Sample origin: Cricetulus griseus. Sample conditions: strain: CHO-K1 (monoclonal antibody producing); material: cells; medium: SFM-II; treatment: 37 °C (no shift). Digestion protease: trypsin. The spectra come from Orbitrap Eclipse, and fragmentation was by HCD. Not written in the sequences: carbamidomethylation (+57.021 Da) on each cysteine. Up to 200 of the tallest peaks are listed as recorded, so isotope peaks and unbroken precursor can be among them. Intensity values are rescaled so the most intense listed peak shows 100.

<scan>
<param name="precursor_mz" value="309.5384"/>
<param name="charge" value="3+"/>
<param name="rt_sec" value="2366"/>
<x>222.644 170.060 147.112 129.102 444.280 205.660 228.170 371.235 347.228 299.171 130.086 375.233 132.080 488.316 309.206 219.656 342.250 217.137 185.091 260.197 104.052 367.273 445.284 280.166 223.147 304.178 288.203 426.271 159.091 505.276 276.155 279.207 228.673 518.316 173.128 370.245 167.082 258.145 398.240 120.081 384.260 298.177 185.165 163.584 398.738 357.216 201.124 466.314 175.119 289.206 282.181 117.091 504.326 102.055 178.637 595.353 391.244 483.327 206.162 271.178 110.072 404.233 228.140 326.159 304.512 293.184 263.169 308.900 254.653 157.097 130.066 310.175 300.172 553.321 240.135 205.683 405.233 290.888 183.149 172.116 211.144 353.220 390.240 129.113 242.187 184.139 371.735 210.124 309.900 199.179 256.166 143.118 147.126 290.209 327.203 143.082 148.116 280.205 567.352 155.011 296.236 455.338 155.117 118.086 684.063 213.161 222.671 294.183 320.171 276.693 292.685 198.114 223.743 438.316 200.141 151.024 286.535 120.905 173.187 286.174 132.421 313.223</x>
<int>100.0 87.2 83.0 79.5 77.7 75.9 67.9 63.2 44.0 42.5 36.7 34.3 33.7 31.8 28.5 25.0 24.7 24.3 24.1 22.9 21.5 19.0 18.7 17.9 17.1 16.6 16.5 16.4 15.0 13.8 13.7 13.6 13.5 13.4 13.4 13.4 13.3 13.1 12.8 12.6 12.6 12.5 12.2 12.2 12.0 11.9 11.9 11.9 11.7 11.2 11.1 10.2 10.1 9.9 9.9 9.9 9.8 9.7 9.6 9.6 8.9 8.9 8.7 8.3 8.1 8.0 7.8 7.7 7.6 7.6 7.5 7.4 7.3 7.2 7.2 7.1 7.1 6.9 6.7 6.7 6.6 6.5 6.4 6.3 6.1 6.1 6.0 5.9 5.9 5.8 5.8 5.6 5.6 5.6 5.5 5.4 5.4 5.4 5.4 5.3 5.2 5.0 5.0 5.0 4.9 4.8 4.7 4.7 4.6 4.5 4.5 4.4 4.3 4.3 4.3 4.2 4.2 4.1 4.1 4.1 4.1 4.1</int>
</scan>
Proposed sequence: IKAAVPSIK (confident)
Modified residues: none
Precursor error: -2.9 ppm
Cleavages seen: 7 of 8
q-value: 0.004
Order not fixed by the main ion series: I1-K2
Marked peaks:
m/z 129.10: y1-H2O
m/z 130.09: y1-NH3
m/z 147.11: y1
m/z 148.12: y1 isotope
m/z 222.64: y4^2
m/z 223.15: y4^2 isotope
m/z 242.19: b2
m/z 260.20: y2
m/z 263.17: y5-H2O^2
m/z 271.18: internal-KAA
m/z 280.17: internal-PSI-H2O
m/z 282.18: b6-NH3^2
m/z 298.18: internal-PSI
m/z 313.22: b3
m/z 347.23: y3
m/z 370.25: internal-KAAV
m/z 384.26: b4
m/z 426.27: y4-H2O
m/z 444.28: y4
m/z 445.28: y4 isotope
m/z 483.33: b5